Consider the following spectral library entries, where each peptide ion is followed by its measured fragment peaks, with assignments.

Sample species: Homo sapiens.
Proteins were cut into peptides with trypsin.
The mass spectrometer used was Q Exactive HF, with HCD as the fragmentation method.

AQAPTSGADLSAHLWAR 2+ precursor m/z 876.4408
110.070	20	H immonium
114.409	16	?
123.453	18	?
127.408	15	?
174.370	19	?
175.118	29	y1
183.076	23	b2-17
200.102	56	b2
240.121	24	?
271.140	34	b3
432.235	44	y3
642.316	40	y12(2+)
661.922	28	?
682.381	33	y5
692.837	26	?
718.378	30	?
741.376	99	y14(2+)
741.882	100	y14(2+) isotope
776.888	34	y15(2+)
777.395	42	y15(2+) isotope
840.449	67	y7
953.530	73	y8
1068.552	64	y9
1069.572	38	?
1196.610	96	y11
1283.650	46	y12
1384.696	69	y13
1481.747	84	y14
1552.763	43	y15
Reliability: 0.99